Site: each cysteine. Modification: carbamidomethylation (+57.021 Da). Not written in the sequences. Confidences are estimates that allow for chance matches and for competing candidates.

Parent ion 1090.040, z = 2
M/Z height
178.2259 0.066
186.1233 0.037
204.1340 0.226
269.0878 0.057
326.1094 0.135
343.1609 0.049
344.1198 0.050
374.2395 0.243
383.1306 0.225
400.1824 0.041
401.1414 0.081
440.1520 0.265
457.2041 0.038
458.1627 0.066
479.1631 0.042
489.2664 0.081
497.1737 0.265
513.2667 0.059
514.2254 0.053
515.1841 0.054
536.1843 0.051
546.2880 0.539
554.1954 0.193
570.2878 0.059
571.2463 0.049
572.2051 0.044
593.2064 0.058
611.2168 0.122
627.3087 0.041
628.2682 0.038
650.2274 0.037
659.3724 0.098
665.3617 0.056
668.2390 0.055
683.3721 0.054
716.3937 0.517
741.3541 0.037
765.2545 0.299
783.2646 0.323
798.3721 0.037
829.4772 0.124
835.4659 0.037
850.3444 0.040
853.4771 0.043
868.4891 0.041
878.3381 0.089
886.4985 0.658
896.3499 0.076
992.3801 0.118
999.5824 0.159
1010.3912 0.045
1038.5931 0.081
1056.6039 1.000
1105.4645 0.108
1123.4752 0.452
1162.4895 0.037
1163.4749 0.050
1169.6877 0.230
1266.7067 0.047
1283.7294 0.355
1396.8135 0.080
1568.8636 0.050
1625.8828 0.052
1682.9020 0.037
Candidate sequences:
  GN(-17.03)GGGGGGGGGDINIGLGLGIGDGIGK: 70%
Fragment assignments: 186.12 [y2-H2O], 204.13 [y2], 269.09 [b4], 326.11 [b5], 343.16 [int DIN], 374.24 [y4], 383.13 [b6], 400.18 [int GDIN], 440.15 [b7], 479.16 [b8-H2O], 489.27 [y5], 497.17 [b8], 536.18 [b9-H2O], 546.29 [y6], 554.20 [b9], 593.21 [b10-H2O], 611.22 [b10], 650.23 [b11-H2O], 659.37 [y7], 668.24 [b11], 716.39 [y8], 765.25 [b12-H2O], 783.26 [b12], 829.48 [y9], 868.49 [y10-H2O], 878.34 [b13-H2O], 886.50 [y10], 896.35 [b13], 992.38 [b14-H2O], 999.58 [y11], 1010.39 [b14], 1038.59 [y12-H2O], 1056.60 [y12], 1105.46 [b15-H2O], 1123.48 [b15], 1162.49 [b16-H2O], 1163.47 [b16-NH3], 1169.69 [y13], 1266.71 [y14-NH3], 1283.73 [y14], 1396.81 [y15], 1568.86 [y17], 1625.88 [y18], 1682.90 [y19]

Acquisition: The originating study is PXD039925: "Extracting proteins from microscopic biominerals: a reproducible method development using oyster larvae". Biological source: Magallana hongkongensis. Experimental condition: material: larval shell; time: larva. Cleavage enzyme: trypsin. Acquisition details: instrument Orbitrap Fusion Lumos, fragmentation HCD.